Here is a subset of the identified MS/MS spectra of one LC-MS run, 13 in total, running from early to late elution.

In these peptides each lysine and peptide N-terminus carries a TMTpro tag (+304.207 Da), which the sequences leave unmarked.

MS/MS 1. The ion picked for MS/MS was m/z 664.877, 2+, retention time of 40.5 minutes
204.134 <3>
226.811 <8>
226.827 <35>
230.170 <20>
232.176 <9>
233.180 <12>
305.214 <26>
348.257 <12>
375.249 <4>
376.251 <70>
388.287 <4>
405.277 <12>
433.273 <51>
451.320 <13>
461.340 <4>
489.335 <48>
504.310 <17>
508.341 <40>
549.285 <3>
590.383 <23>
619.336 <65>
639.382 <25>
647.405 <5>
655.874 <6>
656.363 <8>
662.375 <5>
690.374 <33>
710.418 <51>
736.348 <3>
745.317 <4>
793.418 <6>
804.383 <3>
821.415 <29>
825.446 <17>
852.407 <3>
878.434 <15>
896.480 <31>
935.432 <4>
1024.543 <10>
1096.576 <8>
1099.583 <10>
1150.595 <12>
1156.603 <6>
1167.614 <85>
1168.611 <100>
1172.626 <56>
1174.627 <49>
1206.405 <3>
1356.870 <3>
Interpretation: QADAMGK
Confidence in the match: 99%
Could also be: -
Neutral mass: 1327.739 Da
Assigned peaks: intact tag = 305.214, a_1 = 405.277, b_1 = 433.273, y_1 = 451.320, b_2 = 504.310, y_2 = 508.341, b_3 = 619.336, y_3 = 639.382, precursor-18^2+ = 655.874, precursor-17^2+ = 656.363, a_4 = 662.375, b_4 = 690.374, y_4 = 710.418, a_5 = 793.418, b_5-17 = 804.383, b_5 = 821.415, y_5 = 825.446, b_6 = 878.434, y_6 = 896.480

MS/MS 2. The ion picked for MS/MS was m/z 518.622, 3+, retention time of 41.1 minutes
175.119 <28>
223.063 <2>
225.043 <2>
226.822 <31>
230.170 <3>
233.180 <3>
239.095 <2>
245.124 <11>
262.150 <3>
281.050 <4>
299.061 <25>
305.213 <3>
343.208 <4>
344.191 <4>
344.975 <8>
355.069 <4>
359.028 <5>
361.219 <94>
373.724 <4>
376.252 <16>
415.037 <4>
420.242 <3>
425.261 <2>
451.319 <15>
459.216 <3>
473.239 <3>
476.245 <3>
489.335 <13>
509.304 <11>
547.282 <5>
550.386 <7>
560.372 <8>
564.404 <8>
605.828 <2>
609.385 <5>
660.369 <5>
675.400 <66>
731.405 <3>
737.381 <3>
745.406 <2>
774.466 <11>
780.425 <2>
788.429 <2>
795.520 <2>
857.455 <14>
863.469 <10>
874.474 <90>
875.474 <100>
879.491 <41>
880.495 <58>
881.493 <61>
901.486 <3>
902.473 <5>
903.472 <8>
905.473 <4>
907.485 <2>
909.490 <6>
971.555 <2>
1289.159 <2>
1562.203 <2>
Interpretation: DYPGAHAIIHR
Confidence in the match: 90%
Could also be: -
Neutral mass: 1552.844 Da
Assigned peaks: y_1 = 175.119, intact tag = 305.213, y_6^2+ = 373.724, b_1 = 420.242, y_3 = 425.261, b_6^2+ = 473.239, y_5 = 609.385, b_4 = 737.381, y_9 = 971.555

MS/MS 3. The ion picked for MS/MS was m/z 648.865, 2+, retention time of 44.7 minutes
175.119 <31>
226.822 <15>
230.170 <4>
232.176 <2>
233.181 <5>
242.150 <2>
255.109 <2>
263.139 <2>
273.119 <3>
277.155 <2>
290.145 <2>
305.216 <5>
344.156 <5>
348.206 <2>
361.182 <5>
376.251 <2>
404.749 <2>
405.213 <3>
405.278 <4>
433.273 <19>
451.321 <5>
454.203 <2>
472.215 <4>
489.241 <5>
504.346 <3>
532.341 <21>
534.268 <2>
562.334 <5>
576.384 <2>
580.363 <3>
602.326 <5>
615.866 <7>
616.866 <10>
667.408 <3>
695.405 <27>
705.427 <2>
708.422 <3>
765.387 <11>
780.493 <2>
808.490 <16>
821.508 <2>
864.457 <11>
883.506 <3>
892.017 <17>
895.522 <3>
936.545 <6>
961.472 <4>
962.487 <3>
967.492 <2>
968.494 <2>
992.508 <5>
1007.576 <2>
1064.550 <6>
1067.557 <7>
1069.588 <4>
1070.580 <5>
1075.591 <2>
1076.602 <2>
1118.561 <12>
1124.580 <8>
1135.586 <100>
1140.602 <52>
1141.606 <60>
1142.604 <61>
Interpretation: QVYIQADR
Confidence in the match: 99%
Could also be: -
Neutral mass: 1295.715 Da
Assigned peaks: y_1 = 175.119, y_2-17 = 273.119, y_2 = 290.145, intact tag = 305.216, y_3-17 = 344.156, y_3 = 361.182, internal-YIQ = 405.213, a_1 = 405.278, b_1 = 433.273, y_4-17 = 472.215, y_4 = 489.241, a_2 = 504.346, b_2 = 532.341, y_5 = 602.326, a_3 = 667.408, b_3 = 695.405, y_6 = 765.387, a_4 = 780.493, b_4 = 808.490, y_7 = 864.457, b_5 = 936.545, b_6 = 1007.576

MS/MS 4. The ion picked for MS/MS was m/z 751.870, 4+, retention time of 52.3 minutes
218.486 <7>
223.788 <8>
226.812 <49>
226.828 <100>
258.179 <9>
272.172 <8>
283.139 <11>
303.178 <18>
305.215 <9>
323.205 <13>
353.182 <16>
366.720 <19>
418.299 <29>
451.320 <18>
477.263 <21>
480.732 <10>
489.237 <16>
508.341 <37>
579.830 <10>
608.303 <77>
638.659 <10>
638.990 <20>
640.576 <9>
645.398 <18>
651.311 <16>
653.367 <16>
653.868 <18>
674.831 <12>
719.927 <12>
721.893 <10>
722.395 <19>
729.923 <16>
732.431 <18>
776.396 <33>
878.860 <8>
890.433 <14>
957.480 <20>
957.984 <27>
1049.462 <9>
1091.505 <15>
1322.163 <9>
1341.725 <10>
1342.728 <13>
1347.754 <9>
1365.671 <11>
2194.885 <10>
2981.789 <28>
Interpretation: GDMPANSNPDQMHFAQQVSHGK
Confidence in the match: 99%
Could also be: -
Neutral mass: 3003.451 Da
Assigned peaks: internal-PAN = 283.139, intact tag = 305.215, y_3^2+ = 323.205, y_4^2+ = 366.720, y_1 = 451.320, b_2 = 477.263, y_2 = 508.341, y_8^2+ = 579.830, b_3 = 608.303, y_14^3+ = 638.659, y_14^3+ 13C = 638.990, y_3 = 645.398, y_9^2+ = 653.367, y_9^2+ 13C = 653.868, y_10^2+ = 721.893, y_4 = 732.431, b_5 = 776.396, b_6 = 890.433, y_14^2+ = 957.480, y_14^2+ 13C = 957.984, b_8 = 1091.505

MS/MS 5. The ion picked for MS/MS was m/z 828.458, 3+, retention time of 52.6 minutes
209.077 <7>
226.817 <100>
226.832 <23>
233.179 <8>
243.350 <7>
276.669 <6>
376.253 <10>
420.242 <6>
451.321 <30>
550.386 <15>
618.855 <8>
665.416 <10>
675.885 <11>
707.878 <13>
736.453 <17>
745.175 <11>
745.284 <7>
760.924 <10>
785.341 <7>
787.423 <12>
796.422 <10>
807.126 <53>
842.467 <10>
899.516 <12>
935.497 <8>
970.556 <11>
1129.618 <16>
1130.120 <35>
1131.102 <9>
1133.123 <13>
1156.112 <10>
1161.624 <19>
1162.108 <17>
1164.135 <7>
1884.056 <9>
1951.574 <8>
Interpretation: AEM[Oxidation]TKDNVAYADVK
Confidence in the match: 99%
Could also be: -
Neutral mass: 2482.352 Da
Assigned peaks: b_1 = 376.253, y_1 = 451.321, y_2 = 550.386, y_3 = 665.416, b_7^2+ = 707.878, y_4 = 736.453, internal-M[Oxidation]TKD = 796.422, precursor-64^3+ = 807.126, y_5 = 899.516, y_6 = 970.556

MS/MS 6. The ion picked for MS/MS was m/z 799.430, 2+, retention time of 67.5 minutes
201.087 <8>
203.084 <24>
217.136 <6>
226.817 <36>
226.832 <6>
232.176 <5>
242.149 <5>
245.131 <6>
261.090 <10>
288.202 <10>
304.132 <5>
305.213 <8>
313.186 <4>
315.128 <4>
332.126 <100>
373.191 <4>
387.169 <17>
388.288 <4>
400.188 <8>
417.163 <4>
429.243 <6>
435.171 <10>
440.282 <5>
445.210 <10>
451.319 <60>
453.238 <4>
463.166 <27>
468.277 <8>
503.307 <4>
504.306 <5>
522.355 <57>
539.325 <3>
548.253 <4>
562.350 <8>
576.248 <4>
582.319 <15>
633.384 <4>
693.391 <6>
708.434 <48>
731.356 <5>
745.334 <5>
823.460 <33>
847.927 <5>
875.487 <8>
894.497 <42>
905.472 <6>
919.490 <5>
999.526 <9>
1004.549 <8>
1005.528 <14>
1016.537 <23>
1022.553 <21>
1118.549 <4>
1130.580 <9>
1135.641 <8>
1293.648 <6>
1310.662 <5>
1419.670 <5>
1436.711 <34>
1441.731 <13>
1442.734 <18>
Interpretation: YNPPEYIELR
Confidence in the match: 90%
Could also be: -
Neutral mass: 1596.845 Da
Assigned peaks: y_2 = 288.202, intact tag = 305.213, a_1 = 440.282, b_1 = 468.277, b_2 = 582.319, y_5 = 693.391, b_5 = 905.472, y_7 = 919.490, y_8 = 1016.537, y_9 = 1130.580, b_8 = 1310.662

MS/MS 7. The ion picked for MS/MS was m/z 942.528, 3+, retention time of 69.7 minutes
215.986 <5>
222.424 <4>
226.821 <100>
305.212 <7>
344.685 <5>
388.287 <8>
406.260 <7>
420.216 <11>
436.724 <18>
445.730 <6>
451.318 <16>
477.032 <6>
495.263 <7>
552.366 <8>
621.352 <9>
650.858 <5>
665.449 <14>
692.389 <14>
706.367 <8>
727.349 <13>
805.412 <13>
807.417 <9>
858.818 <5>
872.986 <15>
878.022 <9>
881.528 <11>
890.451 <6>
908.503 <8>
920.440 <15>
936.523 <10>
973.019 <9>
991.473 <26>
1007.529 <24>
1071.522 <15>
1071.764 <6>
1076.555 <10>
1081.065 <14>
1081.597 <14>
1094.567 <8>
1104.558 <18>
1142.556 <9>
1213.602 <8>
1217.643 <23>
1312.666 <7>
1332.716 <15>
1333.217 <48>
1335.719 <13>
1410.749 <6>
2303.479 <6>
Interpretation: TSQATYDAAVKAETDLTK
Confidence in the match: 99%
Could also be: -
Neutral mass: 2824.562 Da
Assigned peaks: intact tag = 305.212, b_1 = 406.260, y_1 = 451.318, y_2 = 552.366, b_3 = 621.352, y_3 = 665.449, b_4 = 692.389, b_11^2+ = 872.986, y_11^2+ = 878.022, y_5 = 881.528, b_12^2+ = 908.503, precursor-18^3+ = 936.523, b_13^2+ = 973.019, b_7 = 1071.522, b_15^2+ = 1081.065, y_7 = 1081.597, b_8 = 1142.556, b_9 = 1213.602, b_10 = 1312.666

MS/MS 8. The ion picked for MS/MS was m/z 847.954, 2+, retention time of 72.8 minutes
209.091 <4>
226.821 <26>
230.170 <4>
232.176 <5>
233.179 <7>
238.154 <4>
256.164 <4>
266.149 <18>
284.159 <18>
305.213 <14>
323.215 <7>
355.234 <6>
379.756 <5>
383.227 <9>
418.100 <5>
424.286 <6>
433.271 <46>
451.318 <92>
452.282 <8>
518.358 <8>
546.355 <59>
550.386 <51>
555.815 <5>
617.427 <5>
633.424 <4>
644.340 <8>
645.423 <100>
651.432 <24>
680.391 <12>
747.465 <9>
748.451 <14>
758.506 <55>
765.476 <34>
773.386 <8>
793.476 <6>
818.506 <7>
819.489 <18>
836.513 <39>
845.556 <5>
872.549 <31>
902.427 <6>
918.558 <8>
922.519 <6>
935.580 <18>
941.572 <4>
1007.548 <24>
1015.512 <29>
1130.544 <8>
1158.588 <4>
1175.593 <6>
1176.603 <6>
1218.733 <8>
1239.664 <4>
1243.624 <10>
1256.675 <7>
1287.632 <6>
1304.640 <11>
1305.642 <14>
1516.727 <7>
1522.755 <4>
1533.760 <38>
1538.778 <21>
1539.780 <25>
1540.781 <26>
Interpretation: FLDIEEQAAQAR
Confidence in the match: 90%
Could also be: -
Neutral mass: 1693.893 Da
Assigned peaks: intact tag = 305.213, a_1 = 424.286, b_1 = 452.282, y_6 = 644.340, b_3 = 680.391, a_4 = 765.476, y_7 = 773.386, b_4 = 793.476, y_8 = 902.427, b_5 = 922.519, y_9 = 1015.512, y_10 = 1130.544, y_11 = 1243.624

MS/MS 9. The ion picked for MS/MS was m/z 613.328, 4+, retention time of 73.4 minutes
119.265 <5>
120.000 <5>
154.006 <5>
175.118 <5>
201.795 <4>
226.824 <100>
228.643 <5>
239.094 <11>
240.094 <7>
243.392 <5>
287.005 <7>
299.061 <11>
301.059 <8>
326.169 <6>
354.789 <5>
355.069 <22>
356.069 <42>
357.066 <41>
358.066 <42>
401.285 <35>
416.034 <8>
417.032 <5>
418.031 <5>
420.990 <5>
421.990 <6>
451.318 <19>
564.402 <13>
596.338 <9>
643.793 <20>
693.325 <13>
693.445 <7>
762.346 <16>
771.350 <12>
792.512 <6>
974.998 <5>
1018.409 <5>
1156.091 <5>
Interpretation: SPHDPMMGEVSSVVEIK
Confidence in the match: 90%
Could also be: -
Neutral mass: 2449.283 Da
Assigned peaks: y_1 = 451.318, y_2 = 564.402, b_9^2+ = 643.793, b_10^2+ = 693.325, y_3 = 693.445, b_12-18^2+ = 771.350, y_4 = 792.512

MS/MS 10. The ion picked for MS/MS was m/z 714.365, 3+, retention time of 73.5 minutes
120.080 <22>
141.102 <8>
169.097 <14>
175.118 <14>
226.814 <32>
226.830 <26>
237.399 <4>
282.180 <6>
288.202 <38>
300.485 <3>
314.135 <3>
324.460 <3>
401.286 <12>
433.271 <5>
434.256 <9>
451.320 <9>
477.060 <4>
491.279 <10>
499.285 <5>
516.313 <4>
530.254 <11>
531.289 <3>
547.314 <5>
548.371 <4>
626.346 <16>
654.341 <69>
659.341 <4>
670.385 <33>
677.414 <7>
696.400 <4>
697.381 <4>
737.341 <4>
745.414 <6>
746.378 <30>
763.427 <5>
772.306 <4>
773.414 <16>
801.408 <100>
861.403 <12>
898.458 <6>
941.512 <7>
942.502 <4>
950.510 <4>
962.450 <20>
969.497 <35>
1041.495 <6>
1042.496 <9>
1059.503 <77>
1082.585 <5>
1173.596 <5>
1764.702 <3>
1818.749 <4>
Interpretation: EGYFPALPTDSQQDLR
Confidence in the match: 99%
Could also be: -
Neutral mass: 2140.073 Da
Assigned peaks: imm(F) = 120.080, internal-PA-28 = 141.102, internal-PA = 169.097, y_1 = 175.118, internal-PAL = 282.180, y_2 = 288.202, internal-PTD = 314.135, b_1 = 434.256, b_2 = 491.279, y_9^2+ = 530.254, y_4 = 531.289, a_3 = 626.346, b_3 = 654.341, y_5 = 659.341, y_6 = 746.378, a_4 = 773.414, b_4 = 801.408, y_7 = 861.403, b_5 = 898.458, y_8 = 962.450, b_6 = 969.497, y_9-18 = 1041.495, y_9 = 1059.503, b_7 = 1082.585

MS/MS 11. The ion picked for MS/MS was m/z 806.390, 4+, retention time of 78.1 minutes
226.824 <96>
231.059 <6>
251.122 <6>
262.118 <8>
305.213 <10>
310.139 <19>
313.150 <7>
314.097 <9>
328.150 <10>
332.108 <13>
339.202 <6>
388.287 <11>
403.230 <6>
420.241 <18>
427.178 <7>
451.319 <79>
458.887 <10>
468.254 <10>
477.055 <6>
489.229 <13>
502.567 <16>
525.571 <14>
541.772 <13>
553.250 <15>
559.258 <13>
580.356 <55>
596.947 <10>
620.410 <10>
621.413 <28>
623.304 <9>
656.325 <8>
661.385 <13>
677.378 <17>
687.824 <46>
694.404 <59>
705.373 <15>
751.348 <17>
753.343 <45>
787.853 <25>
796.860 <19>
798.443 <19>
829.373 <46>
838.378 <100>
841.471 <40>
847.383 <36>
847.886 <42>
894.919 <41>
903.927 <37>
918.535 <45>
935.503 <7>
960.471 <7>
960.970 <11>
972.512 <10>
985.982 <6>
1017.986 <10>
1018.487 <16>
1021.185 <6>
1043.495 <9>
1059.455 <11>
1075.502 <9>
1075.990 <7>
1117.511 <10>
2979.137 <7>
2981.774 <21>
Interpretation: DAGIHHM[Oxidation]YEMSTLIDDTMFNEK
Confidence in the match: 99%
Could also be: -
Neutral mass: 3221.531 Da
Assigned peaks: internal-DD = 231.059, internal-FN = 262.118, intact tag = 305.213, internal-DDT-18 = 314.097, internal-DDT = 332.108, b_1 = 420.241, y_1 = 451.319, b_9^3+ = 458.887, b_6^2+ = 468.254, b_10^3+ = 502.567, b_7^2+ = 541.772, y_2 = 580.356, b_8^2+ = 623.304, b_4 = 661.385, y_3-17 = 677.378, b_9^2+ = 687.824, y_3 = 694.404, b_10^2+ = 753.343, b_11-18^2+ = 787.853, b_11^2+ = 796.860, b_5 = 798.443, b_12-18^2+ = 838.378, y_4 = 841.471, b_12^2+ = 847.383, b_12^2+ 13C = 847.886, b_13-18^2+ = 894.919, b_13^2+ = 903.927, b_6 = 935.503, b_14^2+ = 960.471, b_14^2+ 13C = 960.970, y_5 = 972.512, b_15^2+ = 1017.986, b_15^2+ 13C = 1018.487, b_16^2+ = 1075.502

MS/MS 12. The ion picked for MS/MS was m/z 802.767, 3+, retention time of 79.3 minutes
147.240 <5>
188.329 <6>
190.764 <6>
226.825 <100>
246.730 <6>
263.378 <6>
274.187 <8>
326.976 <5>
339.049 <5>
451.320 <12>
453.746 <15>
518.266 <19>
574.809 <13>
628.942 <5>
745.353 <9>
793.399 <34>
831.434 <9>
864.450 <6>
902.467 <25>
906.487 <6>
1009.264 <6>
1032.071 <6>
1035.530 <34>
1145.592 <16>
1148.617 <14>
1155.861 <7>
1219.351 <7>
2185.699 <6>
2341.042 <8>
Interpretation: SNTGELELIGSVAISQNDVR
Confidence in the match: 90%
Could also be: -
Neutral mass: 2405.279 Da
Assigned peaks: y_2 = 274.187, b_5 = 793.399, y_7 = 831.434, y_8 = 902.467, b_6 = 906.487, b_7 = 1035.530, y_11 = 1145.592, b_8 = 1148.617

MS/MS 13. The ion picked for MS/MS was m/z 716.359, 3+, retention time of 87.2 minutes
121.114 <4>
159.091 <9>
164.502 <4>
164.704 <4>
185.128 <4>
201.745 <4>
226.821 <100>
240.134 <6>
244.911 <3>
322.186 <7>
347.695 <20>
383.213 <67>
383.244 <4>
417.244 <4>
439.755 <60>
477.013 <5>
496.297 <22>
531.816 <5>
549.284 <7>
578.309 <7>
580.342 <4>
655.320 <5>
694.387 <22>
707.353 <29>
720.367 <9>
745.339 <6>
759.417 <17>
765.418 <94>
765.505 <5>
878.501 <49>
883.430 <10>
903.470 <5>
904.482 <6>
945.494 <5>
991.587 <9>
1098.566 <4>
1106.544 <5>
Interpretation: GTDEPVM[Oxidation]TIVEFADFR
Confidence in the match: 90%
Could also be: -
Neutral mass: 2146.055 Da
Assigned peaks: y_2 = 322.186, y_9^2+ = 549.284, b_3 = 578.309, y_5 = 655.320, b_4 = 707.353, y_7 = 883.430, b_6 = 903.470

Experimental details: The origin of the sample is Bdellovibrio bacteriovorus HD100. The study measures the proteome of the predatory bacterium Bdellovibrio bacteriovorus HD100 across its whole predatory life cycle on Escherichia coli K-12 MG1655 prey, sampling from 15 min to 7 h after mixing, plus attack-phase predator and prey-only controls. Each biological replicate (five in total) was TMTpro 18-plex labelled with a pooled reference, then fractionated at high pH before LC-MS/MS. Recorded for this sample: strain: HD100 and K-12 MG1655; material: cell pellet; genotype: wild type; medium: Ca/HEPES buffer. The enzyme used for digestion was trypsin. MS instrument: Orbitrap Fusion Lumos.